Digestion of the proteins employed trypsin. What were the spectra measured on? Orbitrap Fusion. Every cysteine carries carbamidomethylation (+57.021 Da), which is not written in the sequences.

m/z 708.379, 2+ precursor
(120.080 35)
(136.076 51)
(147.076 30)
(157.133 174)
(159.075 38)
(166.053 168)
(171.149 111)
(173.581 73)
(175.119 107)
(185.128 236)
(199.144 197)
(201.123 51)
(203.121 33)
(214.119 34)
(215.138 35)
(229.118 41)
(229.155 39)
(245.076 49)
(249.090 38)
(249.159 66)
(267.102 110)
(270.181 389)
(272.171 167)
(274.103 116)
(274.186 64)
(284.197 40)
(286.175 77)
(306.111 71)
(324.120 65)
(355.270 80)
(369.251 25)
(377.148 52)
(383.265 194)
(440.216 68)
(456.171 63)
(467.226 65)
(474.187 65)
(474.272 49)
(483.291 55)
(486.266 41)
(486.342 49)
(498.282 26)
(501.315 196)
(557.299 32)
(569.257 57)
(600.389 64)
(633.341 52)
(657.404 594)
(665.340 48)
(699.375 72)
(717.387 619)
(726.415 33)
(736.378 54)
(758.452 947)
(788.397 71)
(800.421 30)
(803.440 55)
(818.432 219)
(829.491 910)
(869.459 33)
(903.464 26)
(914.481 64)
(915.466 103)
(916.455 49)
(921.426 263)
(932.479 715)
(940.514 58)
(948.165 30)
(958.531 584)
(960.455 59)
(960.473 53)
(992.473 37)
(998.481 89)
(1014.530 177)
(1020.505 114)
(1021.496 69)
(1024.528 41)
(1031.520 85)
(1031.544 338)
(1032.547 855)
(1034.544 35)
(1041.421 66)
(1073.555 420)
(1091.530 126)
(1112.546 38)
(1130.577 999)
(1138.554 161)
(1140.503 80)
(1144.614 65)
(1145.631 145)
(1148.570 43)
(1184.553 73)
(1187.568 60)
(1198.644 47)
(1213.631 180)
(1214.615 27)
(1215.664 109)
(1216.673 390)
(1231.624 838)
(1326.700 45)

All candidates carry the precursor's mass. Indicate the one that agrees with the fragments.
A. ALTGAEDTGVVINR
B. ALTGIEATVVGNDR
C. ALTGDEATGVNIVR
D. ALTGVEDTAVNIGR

Answer: C
Tally of matched b and y ions: 11 for A, 7 for B, 13 for C and 6 for D.

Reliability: very strong, 99%
Assignments: y1 (175.12), y2 (274.19), y4 (501.32), y5 (600.39), y6 (657.40), y7 (758.45), y8 (829.49), y9 (958.53), y10 (1073.56), y11 (1130.58), y12 (1231.62), b2 (185.13), b3 (286.18), y9-H2O (940.51), y13-H2O (1326.70), b5-H2O (440.22), b6-H2O (569.26), a2 (157.13), p-H2O++ (699.38), int(TG) (159.08), int(VN) (214.12), int(LT) (215.14), int(DE) (245.08), int(TGD) (274.10)